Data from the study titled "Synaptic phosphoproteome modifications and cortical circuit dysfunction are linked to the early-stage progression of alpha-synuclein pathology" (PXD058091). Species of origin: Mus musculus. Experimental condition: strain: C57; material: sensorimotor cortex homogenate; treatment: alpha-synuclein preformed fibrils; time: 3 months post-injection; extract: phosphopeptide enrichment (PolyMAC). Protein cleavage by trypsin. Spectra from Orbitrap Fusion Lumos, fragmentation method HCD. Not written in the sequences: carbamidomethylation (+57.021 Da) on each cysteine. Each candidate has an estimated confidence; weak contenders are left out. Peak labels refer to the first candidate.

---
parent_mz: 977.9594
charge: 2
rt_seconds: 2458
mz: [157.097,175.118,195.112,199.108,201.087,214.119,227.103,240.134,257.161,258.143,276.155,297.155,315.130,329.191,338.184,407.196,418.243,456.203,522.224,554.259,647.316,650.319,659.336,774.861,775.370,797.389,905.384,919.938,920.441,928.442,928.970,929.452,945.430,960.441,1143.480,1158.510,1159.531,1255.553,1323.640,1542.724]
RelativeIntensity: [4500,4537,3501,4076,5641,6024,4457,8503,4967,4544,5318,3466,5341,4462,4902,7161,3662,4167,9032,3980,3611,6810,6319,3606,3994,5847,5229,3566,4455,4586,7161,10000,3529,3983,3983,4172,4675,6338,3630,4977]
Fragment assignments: 157.097 b(2), 214.119 b(3), 258.143 y(2)-H2O, 276.155 y(2), 315.130 internal GGAE, 407.196 y(3), 522.224 y(4), 554.259 b(7)-H2O, 650.319 y(5), 774.861 b(15)(2+), 797.389 y(6), 1255.553 y(10)
Candidate peptides:
1. VGGAEGTKLDDDFKDMEK 90%
Mods: none | Molecular formula: C82H131N21O32S | Calculated monoisotopic mass: 1953.8990 Da | Error: +2.7 ppm | Explained intensity: 34% | Backbone bonds with an ion: 8 of 17 | Taxon: Mus musculus | Precursor neutral mass: 1953.904 Da | Order not shown by the fragments: V1-G2, A4-K8, L9-D12, E17-K18